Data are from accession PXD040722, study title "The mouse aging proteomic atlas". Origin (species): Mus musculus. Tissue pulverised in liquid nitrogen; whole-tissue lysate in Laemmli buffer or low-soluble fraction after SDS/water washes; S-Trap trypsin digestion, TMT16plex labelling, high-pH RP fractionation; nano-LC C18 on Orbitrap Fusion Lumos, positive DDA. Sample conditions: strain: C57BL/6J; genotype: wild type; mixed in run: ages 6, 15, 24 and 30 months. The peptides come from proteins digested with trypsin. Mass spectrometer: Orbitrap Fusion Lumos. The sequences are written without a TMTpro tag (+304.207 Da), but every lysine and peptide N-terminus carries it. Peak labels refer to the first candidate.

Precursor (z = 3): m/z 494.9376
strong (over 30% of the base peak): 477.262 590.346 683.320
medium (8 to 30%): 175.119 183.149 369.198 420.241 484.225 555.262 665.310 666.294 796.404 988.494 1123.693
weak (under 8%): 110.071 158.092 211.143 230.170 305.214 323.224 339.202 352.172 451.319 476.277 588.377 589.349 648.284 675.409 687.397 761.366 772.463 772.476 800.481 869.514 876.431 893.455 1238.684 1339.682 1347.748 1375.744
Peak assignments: 175.119 (y1+), 369.198 (y3+), 484.225 (y4+), 555.262 (y5+), 683.320 (y6+), 796.404 (y7+), 893.455 (y8+), 420.241 (b1+), 477.262 (b2+), 590.346 (b3+), 687.397 (b4+), 800.481 (b5+), 158.092 (y1-NH3+), 352.172 (y3-NH3+), 665.310 (y6-H2O+), 666.294 (y6-NH3+), 876.431 (y8-NH3+), 183.149 (internal-LP-CO), 211.143 (internal-LP), 339.202 (internal-PIQ), 110.071 (Imm-H), 305.214 (intact tag)
Top hit: N[Deamidated]GLPIQADGHR (99%)
Modified residues: deamidation on N1 | Molecular formula: C57[13C]7H104N18[15N]2O20 | Monoisotopic mass: 1481.7911 Da | Precursor mass error: -0.1 ppm | Share of listed intensity explained: 79% | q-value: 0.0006 | Order not fixed by the main ion series: G9-H10